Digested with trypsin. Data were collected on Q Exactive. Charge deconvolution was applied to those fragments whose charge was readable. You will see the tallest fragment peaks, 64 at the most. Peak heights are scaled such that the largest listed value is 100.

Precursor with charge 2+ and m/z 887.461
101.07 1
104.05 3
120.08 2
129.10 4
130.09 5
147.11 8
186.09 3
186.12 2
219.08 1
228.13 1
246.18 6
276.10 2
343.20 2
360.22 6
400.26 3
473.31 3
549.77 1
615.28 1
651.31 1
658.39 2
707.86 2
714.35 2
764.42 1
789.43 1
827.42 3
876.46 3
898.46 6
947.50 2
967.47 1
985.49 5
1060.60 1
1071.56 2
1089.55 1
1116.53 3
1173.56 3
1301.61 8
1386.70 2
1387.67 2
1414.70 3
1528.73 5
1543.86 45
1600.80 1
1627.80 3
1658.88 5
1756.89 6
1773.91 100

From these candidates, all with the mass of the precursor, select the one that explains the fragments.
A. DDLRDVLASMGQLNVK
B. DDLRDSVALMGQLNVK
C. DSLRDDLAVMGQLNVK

Option A. Matched b and y ions: 23 for A, 18 for B and 16 for C.

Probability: 0.99
Annotated peaks: 101.07 = immonium Q, 104.05 = immonium M, 129.10 = y1-H2O, 130.09 = y1-NH3, 147.11 = y1, 186.09 = int(GQ), 219.08 = int(SM), 228.13 = int(LN), 246.18 = y2, 276.10 = int(SMG), 343.20 = y3-NH3, 360.22 = y3, 473.31 = y4, 549.77 = b10-H2O++, 615.28 = b5, 651.31 = b12++, 658.39 = y6, 707.86 = b13++, 714.35 = b6, 789.43 = y7, 827.42 = b7, 876.46 = y8, 898.46 = b8, 947.50 = y9, 967.47 = b9-H2O, 985.49 = b9, 1116.53 = b10, 1173.56 = b11, 1301.61 = b12, 1386.70 = a13, 1414.70 = b13, 1528.73 = b14, 1543.86 = y14, 1627.80 = b15, 1658.88 = y15, 1773.91 = precursor